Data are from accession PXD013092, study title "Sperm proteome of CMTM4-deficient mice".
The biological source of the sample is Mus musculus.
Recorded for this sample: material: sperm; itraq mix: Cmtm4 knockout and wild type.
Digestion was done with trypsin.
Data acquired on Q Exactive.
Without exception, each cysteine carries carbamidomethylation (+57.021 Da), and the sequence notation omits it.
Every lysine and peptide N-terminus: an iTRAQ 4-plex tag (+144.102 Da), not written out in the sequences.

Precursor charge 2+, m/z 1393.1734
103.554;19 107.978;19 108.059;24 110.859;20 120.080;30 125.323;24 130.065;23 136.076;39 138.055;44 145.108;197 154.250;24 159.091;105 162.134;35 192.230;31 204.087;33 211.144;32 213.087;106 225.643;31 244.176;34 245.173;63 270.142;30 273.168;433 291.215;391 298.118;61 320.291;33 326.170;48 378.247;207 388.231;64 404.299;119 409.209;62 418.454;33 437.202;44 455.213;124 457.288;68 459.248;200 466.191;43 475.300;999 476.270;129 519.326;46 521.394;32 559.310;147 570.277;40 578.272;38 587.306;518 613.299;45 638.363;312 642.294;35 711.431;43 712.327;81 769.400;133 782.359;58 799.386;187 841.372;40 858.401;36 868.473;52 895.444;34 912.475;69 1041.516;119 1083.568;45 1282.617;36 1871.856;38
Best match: QWQPDIEWAEQFSGAVMYPSK [confident, 99%]
Calculated monoisotopic mass: 2784.3461 Da | Error: -5.0 ppm | Explained intensity: 77% | Cleavages seen: 13 of 20 | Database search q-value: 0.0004 | Protein match: NADH dehydrogenase [ubiquinone] iron-sulfur protein 2, mitochondrial (Ndufs2, Q91WD5)
Assigned peaks: imm F at 120.08, imm Y at 136.08, intact tag at 145.11, imm W at 159.09, PD internal at 213.09, a(1) at 245.17, b(1) at 273.17, y(1) at 291.22, PDI internal at 326.17, y(2) at 378.25, PDIE internal at 455.21, y(3)-H2O at 457.29, b(2) at 459.25, y(3) at 475.30, a(3) at 559.31, b(3)-NH3 at 570.28, b(3) at 587.31, y(4) at 638.36, PDIEWA internal at 712.33, y(5) at 769.40, b(5)-NH3 at 782.36, b(5) at 799.39, y(6) at 868.47, b(6)-NH3 at 895.44, b(6) at 912.48, b(7) at 1041.52, y(9) at 1083.57